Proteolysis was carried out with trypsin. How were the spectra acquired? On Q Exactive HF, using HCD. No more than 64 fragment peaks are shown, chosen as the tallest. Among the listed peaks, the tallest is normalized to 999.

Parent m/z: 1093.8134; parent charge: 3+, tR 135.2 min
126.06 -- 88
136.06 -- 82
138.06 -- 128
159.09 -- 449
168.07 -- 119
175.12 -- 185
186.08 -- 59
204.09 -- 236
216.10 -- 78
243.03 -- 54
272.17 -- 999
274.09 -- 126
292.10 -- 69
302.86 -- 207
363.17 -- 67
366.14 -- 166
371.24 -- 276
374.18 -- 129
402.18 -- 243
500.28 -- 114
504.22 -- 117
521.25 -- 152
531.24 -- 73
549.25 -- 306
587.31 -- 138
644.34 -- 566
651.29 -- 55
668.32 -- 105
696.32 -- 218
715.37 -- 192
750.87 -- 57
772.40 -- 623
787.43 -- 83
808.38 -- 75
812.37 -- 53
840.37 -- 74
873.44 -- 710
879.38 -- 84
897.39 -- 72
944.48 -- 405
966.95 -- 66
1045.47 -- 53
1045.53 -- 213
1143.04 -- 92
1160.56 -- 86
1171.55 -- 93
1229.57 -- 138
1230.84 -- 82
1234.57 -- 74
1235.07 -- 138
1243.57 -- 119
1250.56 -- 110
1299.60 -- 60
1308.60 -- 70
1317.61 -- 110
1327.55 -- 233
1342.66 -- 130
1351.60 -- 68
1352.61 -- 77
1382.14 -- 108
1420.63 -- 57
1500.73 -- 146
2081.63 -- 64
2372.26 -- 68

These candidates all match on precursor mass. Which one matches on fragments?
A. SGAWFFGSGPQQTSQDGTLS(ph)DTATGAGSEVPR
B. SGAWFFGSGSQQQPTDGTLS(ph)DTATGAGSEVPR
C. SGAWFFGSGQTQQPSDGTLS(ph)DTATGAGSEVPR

Choice A, SGAWFFGSGPQQTSQDGTLS(ph)DTATGAGSEVPR. Matched ions (b and y): 21 for A, 19 for B and 19 for C.

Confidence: 99%
Peak assignments: W immonium = 159.09, y(1) = 175.12, b(3) = 216.10, y(2) = 272.17, y(3) = 371.24, a(4) = 374.18, b(4) = 402.18, y(4) = 500.28, a(5) = 521.25, b(5)-H2O = 531.24, b(5) = 549.25, y(5) = 587.31, y(6) = 644.34, a(6) = 668.32, b(6) = 696.32, y(7) = 715.37, y(16)-H3PO4^2+ = 750.87, y(8) = 772.40, y(17)-H3PO4^2+ = 808.38, a(8) = 812.37, b(8) = 840.37, y(9) = 873.44, b(9)-H2O = 879.38, b(9) = 897.39, y(10) = 944.48, y(11) = 1045.53, y(23)-H3PO4^2+ = 1143.04, y(12) = 1160.56, y(24)-H3PO4^2+ = 1171.55, y(13)-H3PO4 = 1229.57, y(26)-H3PO4^2+ = 1243.57, b(12) = 1250.56, y(13) = 1327.55, y(14)-H3PO4 = 1342.66, b(13) = 1351.60, b(13) isotope = 1352.61, b(14)-H2O = 1420.63, y(16)-H3PO4 = 1500.73